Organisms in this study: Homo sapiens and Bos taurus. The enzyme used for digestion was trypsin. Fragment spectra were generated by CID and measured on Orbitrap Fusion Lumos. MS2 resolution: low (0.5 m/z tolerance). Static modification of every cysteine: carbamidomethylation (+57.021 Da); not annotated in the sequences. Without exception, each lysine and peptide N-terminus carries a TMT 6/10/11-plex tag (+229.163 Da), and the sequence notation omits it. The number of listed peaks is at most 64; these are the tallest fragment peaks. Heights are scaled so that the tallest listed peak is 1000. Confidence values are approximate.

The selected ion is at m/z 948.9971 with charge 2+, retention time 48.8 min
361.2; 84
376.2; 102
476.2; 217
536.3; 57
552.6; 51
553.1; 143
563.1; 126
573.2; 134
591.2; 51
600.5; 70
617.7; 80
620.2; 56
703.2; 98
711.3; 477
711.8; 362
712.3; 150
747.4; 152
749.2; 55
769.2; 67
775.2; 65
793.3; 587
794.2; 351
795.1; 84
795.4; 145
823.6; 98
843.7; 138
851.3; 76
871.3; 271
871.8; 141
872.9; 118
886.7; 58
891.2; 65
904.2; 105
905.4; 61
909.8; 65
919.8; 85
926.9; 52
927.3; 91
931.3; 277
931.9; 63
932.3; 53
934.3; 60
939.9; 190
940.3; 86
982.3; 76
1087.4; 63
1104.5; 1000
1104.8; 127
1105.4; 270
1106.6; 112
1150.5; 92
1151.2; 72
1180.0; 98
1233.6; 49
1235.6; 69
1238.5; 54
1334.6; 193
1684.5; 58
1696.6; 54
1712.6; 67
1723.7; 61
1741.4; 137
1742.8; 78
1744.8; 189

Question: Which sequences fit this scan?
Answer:
  MDSTEPPYSQKR (confidence 99%)

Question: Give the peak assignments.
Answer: 361.2 is b1, 476.2 is b2, 553.1 is y7²⁺, 563.1 is b3, 617.7 is y8²⁺, 711.3 is y10²⁺, 747.4 is y4, 775.2 is b5-H2O, 793.3 is b5, 794.2 is b5+i, 939.9 is precursor-H2O²⁺, 1087.4 is y7-NH3, 1104.5 is y7, 1150.5 is b8, 1233.6 is y8, 1334.6 is y9

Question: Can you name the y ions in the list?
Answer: y4, y7, y8, y9 and y10.

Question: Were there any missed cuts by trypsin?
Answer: Missed cleavages: 1; C-terminal to K11.

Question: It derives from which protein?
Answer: Elongation factor 1-alpha 1 (EEF1A1, P68104, Homo sapiens), residues 155 to 166; it is shared, with other genes numbering 6.

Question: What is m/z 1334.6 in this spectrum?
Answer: At m/z 1334.6: y9, corresponding to the last 9 residues (TEPPYSQKR), charge 1+.